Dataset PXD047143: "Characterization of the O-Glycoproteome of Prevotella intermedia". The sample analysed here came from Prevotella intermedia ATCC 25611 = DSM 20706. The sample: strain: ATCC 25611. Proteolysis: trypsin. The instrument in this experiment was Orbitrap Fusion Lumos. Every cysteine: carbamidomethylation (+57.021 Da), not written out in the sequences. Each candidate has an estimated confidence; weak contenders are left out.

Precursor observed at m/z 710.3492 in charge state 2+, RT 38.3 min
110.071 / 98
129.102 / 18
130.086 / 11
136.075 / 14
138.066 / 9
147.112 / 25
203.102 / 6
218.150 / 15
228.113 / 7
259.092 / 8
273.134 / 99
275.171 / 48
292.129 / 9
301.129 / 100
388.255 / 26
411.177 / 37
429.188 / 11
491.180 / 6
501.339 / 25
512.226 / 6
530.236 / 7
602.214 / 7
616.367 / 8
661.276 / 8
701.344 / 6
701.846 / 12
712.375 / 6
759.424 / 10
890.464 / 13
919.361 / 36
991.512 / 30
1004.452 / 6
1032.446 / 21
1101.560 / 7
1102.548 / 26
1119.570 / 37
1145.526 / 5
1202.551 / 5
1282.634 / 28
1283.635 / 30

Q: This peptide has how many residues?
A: It has 12 residues.

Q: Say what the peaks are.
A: 301.129 = b2+, 273.134 = a2+, 110.071 = immonium H, 275.171 = y3+, 1119.570 = y10+, 411.177 = b3-H2O+, 919.361 = b7+, 991.512 = y9+, 1283.635 = y11+ M+1, 1282.634 = y11+, 1102.548 = y10-NH3+, 388.255 = y4+, 501.339 = y5+, 147.112 = y1+, 1032.446 = b8+, 129.102 = y1-H2O+, 218.150 = y2+, 136.075 = immonium Y, 890.464 = y8+, 130.086 = y1-NH3+, 429.188 = b3+, 759.424 = y7+, 292.129 = internal YQ, 259.092 = internal E[Methyl]D, 616.367 = y6+, 661.276 = b5+, 1101.560 = y10-H2O+, 530.236 = b4+, 1004.452 = a8+, 512.226 = b4-H2O+, 491.180 = internal TME[Methyl]D, 701.344 = parent-H2O++, 1202.551 = b10+, 1145.526 = b9+

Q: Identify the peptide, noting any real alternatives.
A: HYQTME[Methyl]DLLGAK
Probability correct: 90%

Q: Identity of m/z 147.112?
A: The peak at m/z 147.112 is y1+: the last residue (K), charge 1+.

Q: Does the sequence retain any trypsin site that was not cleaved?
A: No missed cleavages.